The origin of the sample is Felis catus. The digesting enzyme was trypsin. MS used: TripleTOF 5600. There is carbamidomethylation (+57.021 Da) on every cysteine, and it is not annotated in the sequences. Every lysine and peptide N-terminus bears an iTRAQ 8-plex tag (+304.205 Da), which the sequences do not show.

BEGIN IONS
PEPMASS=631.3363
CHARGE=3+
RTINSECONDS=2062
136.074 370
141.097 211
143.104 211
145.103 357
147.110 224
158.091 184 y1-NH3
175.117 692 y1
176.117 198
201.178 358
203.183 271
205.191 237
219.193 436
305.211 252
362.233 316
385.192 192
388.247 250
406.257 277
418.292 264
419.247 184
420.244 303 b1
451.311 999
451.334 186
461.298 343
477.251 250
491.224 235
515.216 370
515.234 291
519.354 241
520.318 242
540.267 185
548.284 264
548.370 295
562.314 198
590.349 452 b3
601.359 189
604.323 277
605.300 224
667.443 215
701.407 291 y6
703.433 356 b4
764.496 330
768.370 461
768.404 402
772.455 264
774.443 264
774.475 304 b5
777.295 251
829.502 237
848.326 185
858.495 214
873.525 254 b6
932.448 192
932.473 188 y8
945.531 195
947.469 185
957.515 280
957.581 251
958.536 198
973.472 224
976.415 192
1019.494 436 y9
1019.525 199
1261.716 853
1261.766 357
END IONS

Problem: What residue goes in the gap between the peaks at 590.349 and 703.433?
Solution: Between the peaks lies a gap of 113.084, matching leucine or isoleucine (L/I), for which the residue mass is 113.084.

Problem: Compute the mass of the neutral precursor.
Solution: 1890.987 Da. Working: subtract the proton mass 1.00728 from the m/z, then multiply by 3.

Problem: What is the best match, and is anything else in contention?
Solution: DGILAVSCAQEGVIR
Probability correct: 0.99
Runners-up: -

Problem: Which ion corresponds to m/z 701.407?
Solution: Peak m/z 701.407 -> y6: the last 6 residues (QEGVIR), charge 1+.